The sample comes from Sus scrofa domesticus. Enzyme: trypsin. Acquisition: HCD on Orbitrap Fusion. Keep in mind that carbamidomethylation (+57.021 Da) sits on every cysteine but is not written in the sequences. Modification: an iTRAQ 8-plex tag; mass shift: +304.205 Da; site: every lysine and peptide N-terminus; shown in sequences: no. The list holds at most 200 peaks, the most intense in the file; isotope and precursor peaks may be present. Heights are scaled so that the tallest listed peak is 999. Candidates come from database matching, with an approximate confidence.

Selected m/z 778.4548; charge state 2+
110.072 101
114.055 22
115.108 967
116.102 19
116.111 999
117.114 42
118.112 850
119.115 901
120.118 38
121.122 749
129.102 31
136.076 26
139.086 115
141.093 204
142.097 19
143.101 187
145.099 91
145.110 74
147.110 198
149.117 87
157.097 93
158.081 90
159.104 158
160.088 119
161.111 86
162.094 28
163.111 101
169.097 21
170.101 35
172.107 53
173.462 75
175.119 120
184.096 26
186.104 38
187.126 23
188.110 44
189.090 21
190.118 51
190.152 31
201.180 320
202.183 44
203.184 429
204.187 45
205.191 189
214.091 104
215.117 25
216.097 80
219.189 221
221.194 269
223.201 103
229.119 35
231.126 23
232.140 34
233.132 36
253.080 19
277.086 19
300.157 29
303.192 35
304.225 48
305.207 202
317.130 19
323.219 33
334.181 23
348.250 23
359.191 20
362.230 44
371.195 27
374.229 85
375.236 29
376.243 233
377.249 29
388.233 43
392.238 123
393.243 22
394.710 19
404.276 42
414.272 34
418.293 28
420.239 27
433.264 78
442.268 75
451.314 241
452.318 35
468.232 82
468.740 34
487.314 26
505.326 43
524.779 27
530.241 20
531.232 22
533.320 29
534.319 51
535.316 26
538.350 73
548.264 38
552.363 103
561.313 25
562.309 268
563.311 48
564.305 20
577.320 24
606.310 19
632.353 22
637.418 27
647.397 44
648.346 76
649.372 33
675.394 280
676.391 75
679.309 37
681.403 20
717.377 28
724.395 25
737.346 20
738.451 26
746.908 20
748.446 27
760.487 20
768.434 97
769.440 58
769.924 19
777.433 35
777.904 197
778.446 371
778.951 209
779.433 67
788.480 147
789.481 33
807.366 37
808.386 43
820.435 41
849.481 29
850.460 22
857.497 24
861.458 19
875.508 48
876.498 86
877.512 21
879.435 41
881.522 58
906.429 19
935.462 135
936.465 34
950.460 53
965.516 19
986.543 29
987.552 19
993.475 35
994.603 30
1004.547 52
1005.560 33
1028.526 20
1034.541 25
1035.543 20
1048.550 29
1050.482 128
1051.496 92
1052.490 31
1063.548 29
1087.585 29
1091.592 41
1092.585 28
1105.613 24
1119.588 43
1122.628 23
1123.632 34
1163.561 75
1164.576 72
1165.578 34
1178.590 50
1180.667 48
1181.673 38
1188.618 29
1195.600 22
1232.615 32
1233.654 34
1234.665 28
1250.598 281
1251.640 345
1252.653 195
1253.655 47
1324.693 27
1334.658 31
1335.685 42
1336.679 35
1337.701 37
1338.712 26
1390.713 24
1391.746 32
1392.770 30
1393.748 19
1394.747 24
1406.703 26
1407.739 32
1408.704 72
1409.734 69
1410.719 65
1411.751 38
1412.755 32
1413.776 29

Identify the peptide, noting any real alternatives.
AGELISETK (99%)

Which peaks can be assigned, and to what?
m/z 115.108: reporter ion
m/z 116.102: reporter ion
m/z 116.111: reporter ion
m/z 117.114: reporter ion
m/z 118.112: reporter ion
m/z 119.115: reporter ion
m/z 120.118: reporter ion
m/z 121.122: reporter ion
m/z 348.250: a_1
m/z 376.243: b_1
m/z 377.249: b_1 isotope
m/z 433.264: b_2
m/z 451.314: y_1
m/z 452.318: y_1 isotope
m/z 534.319: a_3
m/z 552.363: y_2
m/z 562.309: b_3
m/z 563.311: b_3 isotope
m/z 647.397: a_4
m/z 675.394: b_4
m/z 676.391: b_4 isotope
m/z 681.403: y_3
m/z 768.434: y_4
m/z 769.440: y_4 isotope
m/z 788.480: b_5
m/z 789.481: b_5 isotope
m/z 857.497: b_6-H2O
m/z 875.508: b_6
m/z 881.522: y_5
m/z 986.543: b_7-H2O
m/z 987.552: b_7-H2O isotope
m/z 994.603: y_6
m/z 1004.547: b_7
m/z 1087.585: b_8-H2O
m/z 1105.613: b_8
m/z 1123.632: y_7
m/z 1180.667: y_8
m/z 1181.673: y_8 isotope